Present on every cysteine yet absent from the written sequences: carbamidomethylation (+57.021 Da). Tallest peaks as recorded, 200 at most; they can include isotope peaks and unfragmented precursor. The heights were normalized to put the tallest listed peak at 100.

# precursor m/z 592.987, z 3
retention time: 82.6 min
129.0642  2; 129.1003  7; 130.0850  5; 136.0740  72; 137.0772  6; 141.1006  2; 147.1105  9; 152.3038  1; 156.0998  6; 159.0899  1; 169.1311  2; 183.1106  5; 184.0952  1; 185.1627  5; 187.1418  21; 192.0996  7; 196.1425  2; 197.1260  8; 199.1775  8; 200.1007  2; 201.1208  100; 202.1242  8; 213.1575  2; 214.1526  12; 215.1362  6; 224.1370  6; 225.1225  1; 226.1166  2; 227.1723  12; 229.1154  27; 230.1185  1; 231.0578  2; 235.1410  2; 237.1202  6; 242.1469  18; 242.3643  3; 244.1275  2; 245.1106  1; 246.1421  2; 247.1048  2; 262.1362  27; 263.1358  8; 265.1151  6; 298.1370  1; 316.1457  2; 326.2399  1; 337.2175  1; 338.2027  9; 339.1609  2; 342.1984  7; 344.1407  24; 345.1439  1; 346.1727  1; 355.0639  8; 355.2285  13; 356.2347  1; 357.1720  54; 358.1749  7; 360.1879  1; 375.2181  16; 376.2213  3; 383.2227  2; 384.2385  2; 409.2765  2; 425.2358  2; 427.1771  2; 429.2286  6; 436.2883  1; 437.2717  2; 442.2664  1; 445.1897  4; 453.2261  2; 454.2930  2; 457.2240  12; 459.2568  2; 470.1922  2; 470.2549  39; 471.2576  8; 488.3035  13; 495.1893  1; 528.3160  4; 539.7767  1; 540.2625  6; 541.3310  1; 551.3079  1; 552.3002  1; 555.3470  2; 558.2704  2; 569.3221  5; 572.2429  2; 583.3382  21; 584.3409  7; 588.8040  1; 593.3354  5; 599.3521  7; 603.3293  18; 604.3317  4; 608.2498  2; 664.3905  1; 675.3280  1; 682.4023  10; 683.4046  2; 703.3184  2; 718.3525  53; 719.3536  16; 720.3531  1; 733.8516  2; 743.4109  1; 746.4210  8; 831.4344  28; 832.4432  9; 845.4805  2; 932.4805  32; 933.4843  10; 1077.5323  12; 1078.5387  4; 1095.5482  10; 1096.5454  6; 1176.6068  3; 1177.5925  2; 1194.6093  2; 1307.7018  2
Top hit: DIQLLVYTIDDLIDK
Estimated confidence: near certain, 99%
Theoretical neutral mass: 1775.9557 Da
Matched intensity: 85%
Cleavages seen: 13 of 14
Protein: Palmitoyl-protein thioesterase ABHD10, mitochondrial (ABHD10, Q9NUJ1)
Protein's organism: Homo sapiens
Residues whose order the peaks leave open: D1-I2
Interpreted peaks: a2+ at 201.12, imm(Y) at 136.07, b3+ at 357.17, y6+ at 718.35, b4+ at 470.25, y8+ at 932.48, y7+ at 831.43, y2+ at 262.14, b2+ at 229.12, int IDD at 344.14, b5+ at 583.34, int TI-CO at 187.14, y5+ at 603.33, int IQ at 242.15, y6+ isotope at 719.35, y3+ at 375.22, y4+ at 488.30, int IQL at 355.23, int LL at 227.17, int IDDL at 457.22, y9-H2O+ at 1077.53, int IQ-CO at 214.15, y9+ at 1095.55, y8+ isotope at 933.48, b6+ at 682.40, y7+ isotope at 832.44, y1+ at 147.11, a2+ isotope at 202.12, int LL-CO at 199.18, int TI-H2O at 197.13, int VY at 263.14, b4+ isotope at 471.26, y1-H2O+ at 129.10, int DLI at 342.20, b5+ isotope at 584.34, b3+ isotope at 358.17, int YT at 265.12, int YT-CO at 237.12, y9+ isotope at 1096.55, imm(Y) isotope at 137.08, int TI at 215.14, int LV-CO at 185.16, y1-NH3+ at 130.09, y9-H2O+ isotope at 1078.54, y5+ isotope at 604.33, int TIDD at 445.19, int LVY at 376.22, y10-H2O+ at 1176.61, int VY-CO at 235.14, int YT-H2O at 247.10, int LV at 213.16, y11+ at 1307.70, b3-H2O+ at 339.16, y10+ at 1194.61, y10-NH3+ at 1177.59, b4-NH3+ at 453.23, a5+ at 555.35, int DD at 231.06, y2-H2O+ at 244.13, int QLLV at 454.29, b6+ isotope at 683.40, y10-H2O++ at 588.80, int IQL isotope at 356.23, b2+ isotope at 230.12, y2-NH3+ at 245.11, int IDD isotope at 345.14, int LLV at 326.24, y6+ 2nd isotope at 720.35, b6-H2O+ at 664.39

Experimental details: Taxonomy: Homo sapiens. Experimental condition: strain: HCA2-hTert; material: primary fibroblasts; genotype: wild type; treatment: heavy SILAC labeling (13C6 Arg, 13C6 Lys); time: 4 days of labeling; medium: SILAC MEM with 15% dialyzed FBS; setting: confluent quiescent culture; fraction: 5. Peptide fragmentation: HCD.